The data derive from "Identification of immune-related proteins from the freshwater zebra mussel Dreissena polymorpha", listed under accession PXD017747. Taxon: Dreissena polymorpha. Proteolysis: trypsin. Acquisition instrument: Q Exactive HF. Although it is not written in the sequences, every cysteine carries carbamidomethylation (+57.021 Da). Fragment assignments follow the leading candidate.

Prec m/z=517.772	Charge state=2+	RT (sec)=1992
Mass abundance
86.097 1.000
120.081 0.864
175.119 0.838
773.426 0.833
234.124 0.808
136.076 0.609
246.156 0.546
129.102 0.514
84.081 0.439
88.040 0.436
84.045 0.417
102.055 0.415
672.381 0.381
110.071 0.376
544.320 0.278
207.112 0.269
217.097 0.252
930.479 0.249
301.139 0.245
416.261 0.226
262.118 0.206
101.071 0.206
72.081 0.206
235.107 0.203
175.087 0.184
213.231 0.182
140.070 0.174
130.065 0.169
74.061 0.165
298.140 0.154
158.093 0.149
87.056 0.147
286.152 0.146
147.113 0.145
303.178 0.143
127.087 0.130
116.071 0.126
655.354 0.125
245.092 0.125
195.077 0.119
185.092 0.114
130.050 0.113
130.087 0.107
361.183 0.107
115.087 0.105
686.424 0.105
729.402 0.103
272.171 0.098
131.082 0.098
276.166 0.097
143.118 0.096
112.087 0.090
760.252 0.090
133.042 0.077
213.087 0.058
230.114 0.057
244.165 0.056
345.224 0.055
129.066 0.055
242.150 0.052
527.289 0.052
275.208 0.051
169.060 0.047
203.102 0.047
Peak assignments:
ion	m/z
imm L/I	86.097
imm F	120.081
y_1	175.119
y_6	773.426
a_2	234.124
imm Q-NH3	84.045
y_5	672.381
y_4	544.320
y_3	416.261
b_2	262.118
imm Q	101.071
imm T	74.061
y_1-NH3	158.093
a_1	87.056
y_2-NH3	286.152
y_2	303.178
y_5-NH3	655.354
b_2-NH3	245.092
imm R-NH3	112.087
int. TQ	230.114
int. QL	242.150
y_4-NH3	527.289
Likeliest peptide: NFTQQLQR [99%]
Modified residues: none; Molecular formula: C44H71N15O14; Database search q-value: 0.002; Neutral mass: 1033.529 Da